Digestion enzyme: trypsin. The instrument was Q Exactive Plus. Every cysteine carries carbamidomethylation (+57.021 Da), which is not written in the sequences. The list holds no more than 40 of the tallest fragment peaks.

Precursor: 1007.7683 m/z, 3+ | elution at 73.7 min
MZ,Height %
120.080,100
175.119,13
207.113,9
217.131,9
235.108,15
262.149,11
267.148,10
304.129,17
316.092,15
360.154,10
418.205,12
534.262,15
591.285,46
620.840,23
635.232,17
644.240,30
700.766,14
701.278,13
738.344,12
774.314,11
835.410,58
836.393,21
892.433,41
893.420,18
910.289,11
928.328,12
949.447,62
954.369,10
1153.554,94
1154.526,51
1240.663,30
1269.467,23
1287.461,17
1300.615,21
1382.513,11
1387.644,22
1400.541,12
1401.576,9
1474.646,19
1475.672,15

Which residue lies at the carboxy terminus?
Residue: arginine (R).

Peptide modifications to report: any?
Yes, report oxidation on M3.

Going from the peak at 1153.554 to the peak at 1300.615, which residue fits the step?
The gap is 147.061, which matches phenylalanine (F), residue mass 147.068.

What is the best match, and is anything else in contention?
1. EGM[Oxidation]GGGGGGHDPFDIFSSFFGGGPFGGNTSR, almost certain

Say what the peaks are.
120.080 immonium F
175.119 y1
207.113 internal-FS-CO
235.108 internal-FS
262.149 y2
316.092 b3-H2O
360.154 internal-DPF
418.205 y8++
534.262 y5
591.285 y6
635.232 b14-H2O++
644.240 b14++
738.344 y7
774.314 b16++
835.410 y8
892.433 y9
928.328 b11
949.447 y10
1153.554 y12
1269.467 b14-H2O
1287.461 b14
1300.615 y13
1387.644 y14
1400.541 b15
1474.646 y15

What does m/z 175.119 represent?
m/z 175.119 is y1: the last residue (R), charge 1+.

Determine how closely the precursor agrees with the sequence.
theoretical_mz=1007.7667; error=+1.6 ppm.

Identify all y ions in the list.
y1, y2, y5, y6, y7, y8, y9, y10, y12, y13, y14 and y15.

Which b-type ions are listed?
b11, b14, b15 and b16.